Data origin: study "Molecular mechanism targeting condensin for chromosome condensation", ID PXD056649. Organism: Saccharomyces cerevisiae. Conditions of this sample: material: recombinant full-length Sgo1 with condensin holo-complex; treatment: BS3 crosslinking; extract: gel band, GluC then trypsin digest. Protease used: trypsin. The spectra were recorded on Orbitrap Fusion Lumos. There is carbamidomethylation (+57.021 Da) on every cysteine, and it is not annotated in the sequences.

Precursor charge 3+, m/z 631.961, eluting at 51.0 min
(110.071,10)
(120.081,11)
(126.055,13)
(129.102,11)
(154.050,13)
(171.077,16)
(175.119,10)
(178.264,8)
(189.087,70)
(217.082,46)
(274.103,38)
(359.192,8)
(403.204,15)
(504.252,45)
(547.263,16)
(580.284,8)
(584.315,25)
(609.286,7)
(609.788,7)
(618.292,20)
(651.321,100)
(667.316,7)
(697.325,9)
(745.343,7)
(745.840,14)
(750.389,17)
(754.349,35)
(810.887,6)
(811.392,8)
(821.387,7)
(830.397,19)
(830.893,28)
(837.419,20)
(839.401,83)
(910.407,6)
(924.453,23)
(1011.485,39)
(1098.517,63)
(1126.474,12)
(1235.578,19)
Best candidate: SEGLNGTHSSSSVFTNNR, very strong
Monoisotopic mass: 1892.8613 Da
Share of listed intensity explained: 85%
Bond coverage: 14 of 17
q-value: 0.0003
Species: Saccharomyces cerevisiae
Precursor neutral mass: 1892.861 Da
Order not fixed by the main ion series: S1-E2, G6-T7
What each peak is:
- 651.321: y5
- 839.401: y16^2
- 189.087: a2
- 1098.517: y10
- 217.082: b2
- 504.252: y4
- 1011.485: y9
- 274.103: b3
- 754.349: y14^2
- 830.893: y16-NH3^2
- 924.453: y8
- 618.292: y11^2
- 837.419: y7
- 830.397: y16-H2O^2
- 1235.578: y11
- 750.389: y6
- 403.204: y3
- 745.840: y14-NH3^2
- 1126.474: b12-H2O
- 120.081: immonium F
- 110.071: immonium H
- 175.119: y1
- 697.325: y13^2
- 811.392: y15^2 isotope
- 609.788: y11-H2O^2 isotope
- 609.286: y11-H2O^2
- 745.343: y14-H2O^2
- 810.887: y15^2